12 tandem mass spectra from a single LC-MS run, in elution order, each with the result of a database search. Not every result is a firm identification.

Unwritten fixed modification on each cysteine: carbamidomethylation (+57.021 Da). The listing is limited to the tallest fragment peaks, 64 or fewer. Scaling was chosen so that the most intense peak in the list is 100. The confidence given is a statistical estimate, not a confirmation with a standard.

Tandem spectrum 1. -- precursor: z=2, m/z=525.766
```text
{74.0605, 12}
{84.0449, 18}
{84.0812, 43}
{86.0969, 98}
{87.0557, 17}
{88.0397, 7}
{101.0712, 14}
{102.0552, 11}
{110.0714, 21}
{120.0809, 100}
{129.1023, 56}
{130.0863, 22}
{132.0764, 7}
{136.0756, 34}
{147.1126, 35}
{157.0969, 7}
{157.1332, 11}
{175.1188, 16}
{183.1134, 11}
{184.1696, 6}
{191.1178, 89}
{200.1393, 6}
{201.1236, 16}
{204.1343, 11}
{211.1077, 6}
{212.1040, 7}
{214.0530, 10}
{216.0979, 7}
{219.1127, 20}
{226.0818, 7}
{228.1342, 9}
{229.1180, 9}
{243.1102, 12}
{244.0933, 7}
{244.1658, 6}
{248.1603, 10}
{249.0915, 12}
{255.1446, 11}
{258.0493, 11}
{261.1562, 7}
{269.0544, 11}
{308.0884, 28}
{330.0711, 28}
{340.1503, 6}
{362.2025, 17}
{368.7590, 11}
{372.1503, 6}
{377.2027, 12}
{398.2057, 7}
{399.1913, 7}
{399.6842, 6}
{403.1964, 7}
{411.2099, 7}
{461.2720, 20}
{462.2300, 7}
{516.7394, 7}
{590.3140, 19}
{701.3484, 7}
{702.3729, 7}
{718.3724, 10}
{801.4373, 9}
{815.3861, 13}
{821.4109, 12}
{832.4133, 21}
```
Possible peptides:
* AFNQEVNTK [firm, 99%]
Calculated mass: 1049.5142 Da
Fragment assignments: 74.0605 [imm. T]; 84.0449 [imm. E-H2O]; 84.0812 [imm. K-NH3]; 87.0557 [imm. N]; 101.0712 [imm. Q]; 102.0552 [imm. E]; 120.0809 [imm. F]; 129.1023 [y1-H2O]; 130.0863 [y1-NH3]; 147.1126 [y1]; 191.1178 [a2]; 219.1127 [b2]; 248.1603 [y2]; 362.2025 [y3]; 372.1503 [internal NQE]; 461.2720 [y4]; 590.3140 [y5]; 701.3484 [y6-NH3]; 718.3724 [y6]; 815.3861 [y7-NH3]; 832.4133 [y7]

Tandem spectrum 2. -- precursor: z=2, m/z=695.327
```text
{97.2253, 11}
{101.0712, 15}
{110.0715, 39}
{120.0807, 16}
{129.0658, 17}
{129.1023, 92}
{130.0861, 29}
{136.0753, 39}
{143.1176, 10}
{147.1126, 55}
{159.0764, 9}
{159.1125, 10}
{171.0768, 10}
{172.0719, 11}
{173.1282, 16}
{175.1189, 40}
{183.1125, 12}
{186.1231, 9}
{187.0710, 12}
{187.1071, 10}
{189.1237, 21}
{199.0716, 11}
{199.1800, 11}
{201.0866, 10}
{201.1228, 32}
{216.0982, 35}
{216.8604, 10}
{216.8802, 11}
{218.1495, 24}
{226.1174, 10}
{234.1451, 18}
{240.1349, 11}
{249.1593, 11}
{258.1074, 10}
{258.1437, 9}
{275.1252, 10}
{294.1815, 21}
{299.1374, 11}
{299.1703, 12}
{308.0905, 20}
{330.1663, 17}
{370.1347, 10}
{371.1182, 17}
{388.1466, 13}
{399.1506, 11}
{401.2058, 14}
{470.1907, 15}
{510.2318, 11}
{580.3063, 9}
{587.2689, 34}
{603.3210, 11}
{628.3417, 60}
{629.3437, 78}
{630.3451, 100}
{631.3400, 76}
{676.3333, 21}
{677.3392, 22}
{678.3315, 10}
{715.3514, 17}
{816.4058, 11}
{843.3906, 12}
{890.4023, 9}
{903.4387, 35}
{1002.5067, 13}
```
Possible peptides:
* TNGDVSTKPDGEAV [firm, 99%]
Calculated mass: 1388.6420 Da
Fragment assignments: 189.1237 [y2]; 199.0716 [b2-NH3]; 216.0982 [b2]; 370.1347 [b4-H2O]; 371.1182 [b4-NH3]; 388.1466 [b4]; 470.1907 [b5-NH3]; 587.2689 [y6]; 715.3514 [y7]; 816.4058 [y8]; 903.4387 [y9]; 1002.5067 [y10]

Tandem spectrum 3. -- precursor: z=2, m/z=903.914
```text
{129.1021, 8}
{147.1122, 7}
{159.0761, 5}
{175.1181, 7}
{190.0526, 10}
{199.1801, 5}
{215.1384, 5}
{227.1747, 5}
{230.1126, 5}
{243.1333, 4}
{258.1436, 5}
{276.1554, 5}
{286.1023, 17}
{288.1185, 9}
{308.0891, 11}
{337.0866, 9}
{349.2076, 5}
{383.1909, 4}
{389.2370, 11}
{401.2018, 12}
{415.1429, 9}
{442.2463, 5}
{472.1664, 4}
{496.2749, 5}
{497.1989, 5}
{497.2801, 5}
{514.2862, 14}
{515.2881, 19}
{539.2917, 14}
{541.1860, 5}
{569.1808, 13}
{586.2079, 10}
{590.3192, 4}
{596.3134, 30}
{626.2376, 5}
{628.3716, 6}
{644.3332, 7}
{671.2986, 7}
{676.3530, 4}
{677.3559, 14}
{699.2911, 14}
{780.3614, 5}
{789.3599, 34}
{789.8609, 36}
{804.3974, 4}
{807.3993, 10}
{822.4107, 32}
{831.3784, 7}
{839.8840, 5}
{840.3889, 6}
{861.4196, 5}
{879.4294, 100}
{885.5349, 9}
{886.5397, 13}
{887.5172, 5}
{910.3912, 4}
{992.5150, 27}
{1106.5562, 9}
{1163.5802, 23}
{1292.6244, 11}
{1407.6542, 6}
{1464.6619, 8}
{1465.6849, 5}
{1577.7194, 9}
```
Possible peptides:
* AGTP[Oxidation]GDEGNIGPEGPP[Oxidation]GPR [fair, 70%]
Fragment assignments: 159.0761 [internal GT]; 175.1181 [y1]; 230.1126 [b3]; 286.1023 [internal P[Oxidation]GD]; 415.1429 [internal P[Oxidation]GDE]; 472.1664 [internal P[Oxidation]GDEG]; 497.1989 [b6-H2O]; 539.2917 [y5]; 586.2079 [internal P[Oxidation]GDEGN]; 596.3134 [y6]; 626.2376 [b7-H2O]; 780.3614 [y16-H2O++]; 789.3599 [y16++]; 789.8609 [y16++ 13C]; 804.3974 [y8-H2O]; 822.4107 [y8]; 831.3784 [y17-NH3++]; 839.8840 [y17++]; 840.3889 [y17++ 13C]; 861.4196 [y9-H2O]; 879.4294 [y9]; 910.3912 [b10-H2O]; 992.5150 [y10]; 1106.5562 [y11]; 1163.5802 [y12]; 1292.6244 [y13]; 1407.6542 [y14]; 1464.6619 [y15]; 1577.7194 [y16]

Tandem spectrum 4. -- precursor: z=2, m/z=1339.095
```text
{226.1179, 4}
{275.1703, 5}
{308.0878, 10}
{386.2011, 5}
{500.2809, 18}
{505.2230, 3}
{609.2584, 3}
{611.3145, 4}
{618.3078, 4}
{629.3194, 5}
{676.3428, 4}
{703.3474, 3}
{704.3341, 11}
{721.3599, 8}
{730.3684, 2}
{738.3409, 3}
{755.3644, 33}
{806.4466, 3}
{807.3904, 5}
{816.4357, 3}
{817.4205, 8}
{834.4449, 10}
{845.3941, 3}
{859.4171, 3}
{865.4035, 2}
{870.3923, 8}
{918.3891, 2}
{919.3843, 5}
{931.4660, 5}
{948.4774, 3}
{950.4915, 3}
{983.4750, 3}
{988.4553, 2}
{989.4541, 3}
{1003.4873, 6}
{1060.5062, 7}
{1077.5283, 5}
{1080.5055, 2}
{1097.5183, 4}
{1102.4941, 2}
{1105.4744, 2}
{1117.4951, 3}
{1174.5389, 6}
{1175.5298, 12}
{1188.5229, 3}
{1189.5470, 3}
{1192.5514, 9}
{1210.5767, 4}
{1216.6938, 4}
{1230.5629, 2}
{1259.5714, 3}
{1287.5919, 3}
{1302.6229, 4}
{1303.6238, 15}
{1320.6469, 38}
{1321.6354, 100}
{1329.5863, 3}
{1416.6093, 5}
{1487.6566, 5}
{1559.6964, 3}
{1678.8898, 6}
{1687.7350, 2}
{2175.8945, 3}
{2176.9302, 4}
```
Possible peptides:
* KAADTSGVEEEAAGEQEQTDEPQAGK via the M+2 peak [good, 90%]
Calculated mass: 2674.1842 Da
Fragment assignments: 275.1703 [y3]; 386.2011 [b4]; 500.2809 [y5]; 611.3145 [y6-H2O]; 629.3194 [y6]; 730.3684 [b8]; 845.3941 [y8]; 859.4171 [b9]; 988.4553 [b10]; 989.4541 [b10 13C]; 1102.4941 [y10]; 1117.4951 [b11]; 1188.5229 [b12]; 1230.5629 [y11]; 1259.5714 [b13]; 1329.5863 [p-NH3++]; 1416.6093 [y13]; 1487.6566 [y14]; 1687.7350 [y16]; 2175.8945 [b21]

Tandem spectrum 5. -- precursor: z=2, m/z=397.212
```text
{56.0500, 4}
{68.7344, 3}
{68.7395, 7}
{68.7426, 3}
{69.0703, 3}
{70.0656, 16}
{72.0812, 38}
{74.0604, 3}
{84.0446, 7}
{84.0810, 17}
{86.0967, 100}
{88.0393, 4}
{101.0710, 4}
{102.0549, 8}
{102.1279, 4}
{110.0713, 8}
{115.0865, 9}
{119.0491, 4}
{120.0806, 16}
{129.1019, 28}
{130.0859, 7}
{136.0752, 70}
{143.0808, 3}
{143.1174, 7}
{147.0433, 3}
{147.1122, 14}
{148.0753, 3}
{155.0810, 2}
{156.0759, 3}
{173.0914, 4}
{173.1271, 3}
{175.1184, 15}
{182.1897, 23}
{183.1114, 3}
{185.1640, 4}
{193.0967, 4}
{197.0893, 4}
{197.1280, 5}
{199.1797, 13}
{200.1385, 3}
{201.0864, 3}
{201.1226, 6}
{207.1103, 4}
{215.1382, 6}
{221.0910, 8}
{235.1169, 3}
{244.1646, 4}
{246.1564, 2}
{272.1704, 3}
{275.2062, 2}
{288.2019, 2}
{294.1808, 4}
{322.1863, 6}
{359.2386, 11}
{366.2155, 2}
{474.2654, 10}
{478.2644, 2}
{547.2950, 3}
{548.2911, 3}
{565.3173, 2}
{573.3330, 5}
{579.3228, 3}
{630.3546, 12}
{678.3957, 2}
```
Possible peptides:
* YGVDLAR [good, 90%]
Calculated mass: 792.4130 Da
Fragment assignments: 72.0812 [imm. V]; 86.0967 [imm. L/I]; 88.0393 [imm. D]; 136.0752 [imm. Y]; 175.1184 [y1]; 193.0967 [a2]; 221.0910 [b2]; 246.1564 [y2]; 359.2386 [y3]; 474.2654 [y4]; 573.3330 [y5]; 630.3546 [y6]

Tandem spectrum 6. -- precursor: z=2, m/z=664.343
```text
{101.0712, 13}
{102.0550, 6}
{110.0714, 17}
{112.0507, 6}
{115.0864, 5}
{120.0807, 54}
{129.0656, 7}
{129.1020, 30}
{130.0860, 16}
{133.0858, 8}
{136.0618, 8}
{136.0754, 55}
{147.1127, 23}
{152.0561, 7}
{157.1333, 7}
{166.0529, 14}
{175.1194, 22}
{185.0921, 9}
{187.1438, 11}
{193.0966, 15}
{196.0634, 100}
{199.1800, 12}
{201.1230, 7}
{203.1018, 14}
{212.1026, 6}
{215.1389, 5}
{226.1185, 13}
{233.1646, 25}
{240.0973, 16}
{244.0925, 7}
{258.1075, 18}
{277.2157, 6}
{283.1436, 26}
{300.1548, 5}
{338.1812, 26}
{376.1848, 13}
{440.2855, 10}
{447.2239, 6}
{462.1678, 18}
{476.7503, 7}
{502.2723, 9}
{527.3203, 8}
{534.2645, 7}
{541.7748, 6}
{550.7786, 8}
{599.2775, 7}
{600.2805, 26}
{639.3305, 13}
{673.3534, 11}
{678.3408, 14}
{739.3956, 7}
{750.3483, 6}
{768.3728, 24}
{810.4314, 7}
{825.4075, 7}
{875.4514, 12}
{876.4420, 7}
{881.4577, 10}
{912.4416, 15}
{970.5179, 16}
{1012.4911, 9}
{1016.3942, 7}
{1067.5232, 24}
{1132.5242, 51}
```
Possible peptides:
* TTLSDAPDSPPVK [good, 90%]
Calculated mass: 1326.6667 Da
Fragment assignments: 129.1020 [y1-H2O]; 130.0860 [y1-NH3]; 147.1127 [y1]; 185.0921 [b2-H2O]; 203.1018 [b2]; 440.2855 [y4]; 527.3203 [y5]; 739.3956 [y7]; 810.4314 [y8]; 1012.4911 [y10]
Likely co-fragmented peptide: FIDAIEHAQQR, 2+, precursor 664.34. Ions: 175.1194 [y1]; 376.1848 [b3]; 447.2239 [b4]; 502.2723 [y4]; 639.3305 [y5]; 768.3728 [y6]; 881.4577 [y7]; 1067.5232 [y9]

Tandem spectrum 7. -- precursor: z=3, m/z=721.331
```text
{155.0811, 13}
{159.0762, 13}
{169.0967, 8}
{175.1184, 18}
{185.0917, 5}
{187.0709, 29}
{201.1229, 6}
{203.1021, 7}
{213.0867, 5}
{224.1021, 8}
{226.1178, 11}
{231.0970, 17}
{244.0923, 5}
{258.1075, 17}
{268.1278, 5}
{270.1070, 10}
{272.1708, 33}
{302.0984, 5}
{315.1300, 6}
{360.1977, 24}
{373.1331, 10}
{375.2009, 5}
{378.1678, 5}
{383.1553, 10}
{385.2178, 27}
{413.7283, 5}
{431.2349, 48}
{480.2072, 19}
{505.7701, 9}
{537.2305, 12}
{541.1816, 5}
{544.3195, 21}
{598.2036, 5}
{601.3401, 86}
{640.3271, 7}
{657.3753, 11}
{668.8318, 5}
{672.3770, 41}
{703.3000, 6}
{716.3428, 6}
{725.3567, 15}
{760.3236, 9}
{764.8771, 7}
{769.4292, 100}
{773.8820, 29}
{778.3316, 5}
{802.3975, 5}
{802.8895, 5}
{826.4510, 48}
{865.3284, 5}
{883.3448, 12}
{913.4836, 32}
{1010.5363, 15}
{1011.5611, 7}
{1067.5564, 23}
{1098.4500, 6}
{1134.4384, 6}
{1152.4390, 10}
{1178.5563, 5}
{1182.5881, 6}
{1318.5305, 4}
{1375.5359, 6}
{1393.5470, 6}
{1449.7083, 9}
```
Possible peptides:
* GEAGEDGPP[Oxidation]GPDGPSGPAGLAGQR [good, 90%]
Calculated mass: 2160.9672 Da
Fragment assignments: 155.0811 [internal GP]; 159.0762 [a2]; 169.0967 [internal PA]; 175.1184 [y1]; 185.0917 [internal PS]; 187.0709 [b2]; 213.0867 [internal PD]; 226.1178 [internal GPA]; 258.1075 [b3]; 268.1278 [internal GPP[Oxidation]]; 270.1070 [internal DGP]; 302.0984 [internal GED]; 315.1300 [b4]; 360.1977 [y3]; 373.1331 [internal AGED]; 383.1553 [internal DGPP[Oxidation]]; 385.2178 [y8++]; 413.7283 [y9++]; 431.2349 [y4]; 480.2072 [internal PP[Oxidation]GPD]; 505.7701 [y11++]; 537.2305 [internal PP[Oxidation]GPDG]; 544.3195 [y5]; 598.2036 [b7-H2O]; 601.3401 [y6]; 640.3271 [y14++]; 668.8318 [y15++]; 672.3770 [y7]; 725.3567 [y16++]; 764.8771 [y17-H2O++]; 769.4292 [y8]; 773.8820 [y17++]; 802.3975 [y18++]; 826.4510 [y9]; 865.3284 [b10-H2O]; 883.3448 [b10]; 913.4836 [y10]; 1010.5363 [y11]; 1067.5564 [y12]; 1134.4384 [b13-H2O]; 1152.4390 [b13]; 1182.5881 [y13]; 1375.5359 [b16-H2O]; 1393.5470 [b16]; 1449.7083 [y16]

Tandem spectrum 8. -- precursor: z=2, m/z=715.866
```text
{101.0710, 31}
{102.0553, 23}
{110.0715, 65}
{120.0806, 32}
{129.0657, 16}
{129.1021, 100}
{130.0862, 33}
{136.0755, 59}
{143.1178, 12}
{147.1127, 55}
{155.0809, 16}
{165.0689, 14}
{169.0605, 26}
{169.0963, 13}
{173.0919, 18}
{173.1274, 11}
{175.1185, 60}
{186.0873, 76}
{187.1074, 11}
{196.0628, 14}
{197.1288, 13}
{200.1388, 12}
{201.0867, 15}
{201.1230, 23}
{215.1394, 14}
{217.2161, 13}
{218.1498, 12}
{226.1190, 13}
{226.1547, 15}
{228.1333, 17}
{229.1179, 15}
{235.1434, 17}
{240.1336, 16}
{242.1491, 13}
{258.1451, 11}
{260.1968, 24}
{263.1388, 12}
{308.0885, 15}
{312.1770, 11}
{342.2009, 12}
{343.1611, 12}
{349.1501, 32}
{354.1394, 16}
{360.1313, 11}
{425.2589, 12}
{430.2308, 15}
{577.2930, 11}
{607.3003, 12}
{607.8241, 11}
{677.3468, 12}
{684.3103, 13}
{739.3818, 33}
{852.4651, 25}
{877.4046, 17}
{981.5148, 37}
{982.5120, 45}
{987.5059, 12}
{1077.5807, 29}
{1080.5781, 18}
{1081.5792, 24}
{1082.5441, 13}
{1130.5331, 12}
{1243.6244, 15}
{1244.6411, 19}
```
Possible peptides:
* GQYVELNAELHR via the M+2 peak [firm, 99%]
Calculated mass: 1427.7157 Da
Fragment assignments: 101.0710 [imm. Q]; 102.0553 [imm. E]; 110.0715 [imm. H]; 136.0755 [imm. Y]; 169.0605 [b2-NH3]; 175.1185 [y1]; 186.0873 [b2]; 312.1770 [y2]; 342.2009 [internal VEL]; 349.1501 [b3]; 425.2589 [y3]; 677.3468 [y11-H2O++]; 739.3818 [y6]; 852.4651 [y7]; 981.5148 [y8]; 982.5120 [y8 13C]; 1080.5781 [y9]; 1081.5792 [y9 13C]

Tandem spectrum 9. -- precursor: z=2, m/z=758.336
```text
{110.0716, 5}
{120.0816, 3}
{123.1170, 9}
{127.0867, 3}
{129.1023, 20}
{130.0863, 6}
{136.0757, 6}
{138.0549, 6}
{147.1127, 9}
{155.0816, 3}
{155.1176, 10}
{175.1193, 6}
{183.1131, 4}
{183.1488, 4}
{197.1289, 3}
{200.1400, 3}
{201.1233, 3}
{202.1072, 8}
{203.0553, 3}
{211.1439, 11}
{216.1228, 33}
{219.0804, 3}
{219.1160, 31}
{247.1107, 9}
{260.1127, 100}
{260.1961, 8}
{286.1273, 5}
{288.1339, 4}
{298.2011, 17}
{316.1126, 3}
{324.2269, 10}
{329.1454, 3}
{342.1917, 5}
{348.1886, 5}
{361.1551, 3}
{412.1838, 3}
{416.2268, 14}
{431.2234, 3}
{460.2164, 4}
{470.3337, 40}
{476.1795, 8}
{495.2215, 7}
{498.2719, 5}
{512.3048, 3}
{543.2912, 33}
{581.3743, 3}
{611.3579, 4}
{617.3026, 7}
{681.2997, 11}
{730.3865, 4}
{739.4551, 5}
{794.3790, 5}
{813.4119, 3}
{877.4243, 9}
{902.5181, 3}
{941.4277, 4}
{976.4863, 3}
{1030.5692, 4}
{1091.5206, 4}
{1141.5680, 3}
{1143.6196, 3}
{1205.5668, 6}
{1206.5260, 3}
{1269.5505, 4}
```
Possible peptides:
* M[Oxidation]VNDVM[Dioxidation]IWMNSK [speculative, 20%]
* M[Oxidation]VNDVMIWM[Dioxidation]NSK [speculative, 10%]
Fragment assignments (first sequence): 129.1023 [y1-H2O]; 130.0863 [y1-NH3]; 147.1127 [y1]; 183.1131 [b2-CH4SO]; 219.1160 [a2]; 247.1107 [b2]; 348.1886 [y3]; 361.1551 [b3]; 412.1838 [b4-CH4SO]; 476.1795 [b4]; 941.4277 [y7]; 1269.5505 [y10]

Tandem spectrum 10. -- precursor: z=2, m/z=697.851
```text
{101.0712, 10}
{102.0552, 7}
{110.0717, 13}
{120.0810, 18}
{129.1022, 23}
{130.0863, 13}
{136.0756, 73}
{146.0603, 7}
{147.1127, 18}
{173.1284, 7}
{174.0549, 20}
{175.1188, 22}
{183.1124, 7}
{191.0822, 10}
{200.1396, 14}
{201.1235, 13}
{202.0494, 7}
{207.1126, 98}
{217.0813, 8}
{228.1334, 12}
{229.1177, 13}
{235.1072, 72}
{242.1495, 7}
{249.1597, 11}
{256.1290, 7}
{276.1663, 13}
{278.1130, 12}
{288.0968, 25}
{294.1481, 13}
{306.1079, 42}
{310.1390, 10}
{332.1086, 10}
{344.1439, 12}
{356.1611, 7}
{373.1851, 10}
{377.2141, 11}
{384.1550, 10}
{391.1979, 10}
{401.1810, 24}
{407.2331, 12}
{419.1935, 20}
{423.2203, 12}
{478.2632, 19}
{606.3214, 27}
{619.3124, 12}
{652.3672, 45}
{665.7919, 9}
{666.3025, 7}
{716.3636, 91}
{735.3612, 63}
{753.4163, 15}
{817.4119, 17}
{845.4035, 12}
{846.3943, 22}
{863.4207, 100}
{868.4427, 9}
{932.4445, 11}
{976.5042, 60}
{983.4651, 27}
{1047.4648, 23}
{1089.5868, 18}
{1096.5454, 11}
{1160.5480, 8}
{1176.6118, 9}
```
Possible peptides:
* W[Dioxidation]SLLQEQTTTR [good, 90%]
Calculated mass: 1393.6838 Da
Fragment assignments: 101.0712 [imm. Q]; 102.0552 [imm. E]; 175.1188 [y1]; 191.0822 [a1]; 276.1663 [y2]; 278.1130 [a2]; 288.0968 [b2-H2O]; 306.1079 [b2]; 377.2141 [y3]; 391.1979 [a3]; 401.1810 [b3-H2O]; 419.1935 [b3]; 478.2632 [y4]; 606.3214 [y5]; 735.3612 [y6]; 845.4035 [y7-H2O]; 846.3943 [y7-NH3]; 863.4207 [y7]; 976.5042 [y8]; 1089.5868 [y9]; 1176.6118 [y10]

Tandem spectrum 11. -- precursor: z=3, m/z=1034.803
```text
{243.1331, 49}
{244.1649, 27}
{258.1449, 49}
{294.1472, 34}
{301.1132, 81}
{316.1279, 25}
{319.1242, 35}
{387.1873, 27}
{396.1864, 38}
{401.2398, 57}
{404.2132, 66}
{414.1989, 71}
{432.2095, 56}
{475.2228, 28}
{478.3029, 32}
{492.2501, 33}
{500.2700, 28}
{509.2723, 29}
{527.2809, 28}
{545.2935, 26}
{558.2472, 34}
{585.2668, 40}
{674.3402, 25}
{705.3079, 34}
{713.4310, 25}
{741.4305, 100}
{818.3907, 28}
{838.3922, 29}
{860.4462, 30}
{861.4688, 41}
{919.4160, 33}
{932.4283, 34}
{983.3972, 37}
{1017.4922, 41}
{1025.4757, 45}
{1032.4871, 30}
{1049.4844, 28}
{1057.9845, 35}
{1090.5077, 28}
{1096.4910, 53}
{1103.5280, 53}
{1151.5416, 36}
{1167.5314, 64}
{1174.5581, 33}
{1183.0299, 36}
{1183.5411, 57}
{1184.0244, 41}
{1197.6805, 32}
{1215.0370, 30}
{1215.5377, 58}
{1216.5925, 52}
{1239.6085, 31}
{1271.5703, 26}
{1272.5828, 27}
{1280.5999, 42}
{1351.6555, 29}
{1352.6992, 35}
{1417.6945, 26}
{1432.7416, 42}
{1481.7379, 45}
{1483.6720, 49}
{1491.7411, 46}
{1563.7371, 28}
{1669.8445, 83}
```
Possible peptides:
* SSSGLLEWESVNDAM[Oxidation]EALALMNHYQM[Dioxidation]K [speculative, 25%]
* SSSGLLEWESVNDAM[Oxidation]EALALM[Dioxidation]NHYQMK [speculative, 10%]
Fragment assignments (first sequence): 258.1449 [internal SGL]; 301.1132 [b4-H2O]; 319.1242 [b4]; 404.2132 [a5]; 414.1989 [b5-H2O]; 432.2095 [b5]; 527.2809 [b6-H2O]; 545.2935 [b6]; 674.3402 [b7]; 983.3972 [y7]; 1096.4910 [y8]; 1167.5314 [y9]; 1183.0299 [y20-CH4SO++]; 1183.5411 [y20-CH4SO++ 13C]; 1215.0370 [y20++]; 1215.5377 [y20++ 13C]; 1271.5703 [b12-H2O]; 1272.5828 [b12-NH3]; 1280.5999 [y10]; 1351.6555 [y11]; 1563.7371 [y13-CH4SO]

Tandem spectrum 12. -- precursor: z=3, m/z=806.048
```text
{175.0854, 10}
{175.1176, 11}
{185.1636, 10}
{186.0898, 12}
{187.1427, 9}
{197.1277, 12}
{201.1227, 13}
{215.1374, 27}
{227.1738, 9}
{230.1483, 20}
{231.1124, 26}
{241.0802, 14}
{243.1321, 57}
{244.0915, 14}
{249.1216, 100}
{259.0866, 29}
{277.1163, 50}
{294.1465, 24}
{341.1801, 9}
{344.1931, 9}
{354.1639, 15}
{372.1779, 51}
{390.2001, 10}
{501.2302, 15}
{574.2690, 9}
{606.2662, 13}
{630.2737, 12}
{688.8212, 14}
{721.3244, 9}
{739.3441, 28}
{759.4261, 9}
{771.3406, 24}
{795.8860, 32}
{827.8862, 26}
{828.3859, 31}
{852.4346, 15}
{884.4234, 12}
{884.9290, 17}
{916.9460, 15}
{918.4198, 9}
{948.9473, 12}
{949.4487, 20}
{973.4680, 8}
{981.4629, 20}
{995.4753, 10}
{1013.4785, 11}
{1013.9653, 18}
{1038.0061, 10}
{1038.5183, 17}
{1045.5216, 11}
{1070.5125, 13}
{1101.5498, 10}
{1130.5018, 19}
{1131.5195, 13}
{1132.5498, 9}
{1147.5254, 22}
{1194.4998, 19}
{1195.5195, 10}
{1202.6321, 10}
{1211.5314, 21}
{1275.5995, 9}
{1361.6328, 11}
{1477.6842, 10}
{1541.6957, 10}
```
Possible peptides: unidentified

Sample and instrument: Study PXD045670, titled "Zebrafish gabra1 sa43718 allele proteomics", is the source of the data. Species of origin: Danio rerio. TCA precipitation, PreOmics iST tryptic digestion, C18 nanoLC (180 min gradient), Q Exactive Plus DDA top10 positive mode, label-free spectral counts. The digest was prepared with trypsin.